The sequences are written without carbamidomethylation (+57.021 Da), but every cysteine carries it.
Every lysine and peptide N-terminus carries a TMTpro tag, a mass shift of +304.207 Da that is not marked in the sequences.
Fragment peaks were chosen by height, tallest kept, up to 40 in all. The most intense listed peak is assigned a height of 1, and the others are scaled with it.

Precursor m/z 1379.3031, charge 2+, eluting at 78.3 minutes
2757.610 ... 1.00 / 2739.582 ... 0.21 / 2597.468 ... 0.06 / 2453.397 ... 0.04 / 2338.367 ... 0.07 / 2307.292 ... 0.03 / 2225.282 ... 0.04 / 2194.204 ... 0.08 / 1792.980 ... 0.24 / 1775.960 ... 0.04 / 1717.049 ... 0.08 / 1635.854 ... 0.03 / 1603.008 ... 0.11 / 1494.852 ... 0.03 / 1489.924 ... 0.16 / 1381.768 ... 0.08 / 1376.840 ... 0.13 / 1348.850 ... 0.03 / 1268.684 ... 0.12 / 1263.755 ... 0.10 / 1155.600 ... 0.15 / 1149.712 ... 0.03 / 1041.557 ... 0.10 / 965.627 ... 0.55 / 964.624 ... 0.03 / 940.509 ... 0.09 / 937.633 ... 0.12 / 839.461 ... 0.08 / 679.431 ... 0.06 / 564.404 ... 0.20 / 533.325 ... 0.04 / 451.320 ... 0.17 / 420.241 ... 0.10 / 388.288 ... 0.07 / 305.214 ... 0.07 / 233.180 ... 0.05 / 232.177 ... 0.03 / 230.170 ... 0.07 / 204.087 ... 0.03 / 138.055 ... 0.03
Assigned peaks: 305.21 is intact tag, 420.24 is b1, 451.32 is y1, 533.33 is b2, 564.40 is y2, 679.43 is y3, 839.46 is y4, 937.63 is a3, 940.51 is y5, 965.63 is b3, 1041.56 is y6, 1149.71 is b5, 1155.60 is y7, 1263.76 is b6, 1268.68 is y8, 1348.85 is a7, 1376.84 is b7, 1381.77 is y9, 1489.92 is b8, 1494.85 is y10, 1603.01 is b9, 1717.05 is b10, 1775.96 is y13-NH3, 1792.98 is y13, 2194.20 is b14, 2225.28 is y14, 2307.29 is b15, 2338.37 is y15, 2757.61 is precursor
Ranked matches:
  DLKPSNLLLNTTCDLK (90%)
  DLKPSNLLINTTCDLK (10%)
These differ only by I and L, which have the same mass.
Modifications: only the fixed ones
Molecular formula: C103[13C]21H212N24[15N]6O36S
Calculated monoisotopic mass: 2756.5928 Da
Matched intensity: 86%
Bonds covered: 14 of 15

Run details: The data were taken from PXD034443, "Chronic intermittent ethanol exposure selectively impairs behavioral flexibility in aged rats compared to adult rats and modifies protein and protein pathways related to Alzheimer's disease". The biological source of the sample is Rattus norvegicus. Experimental condition: material: hippocampus; time: aged (70 weeks old at start); tmt mix: ethanol gavage and water gavage rats; fraction: 14. The digest was prepared with trypsin. Analysis was carried out on Q Exactive HF.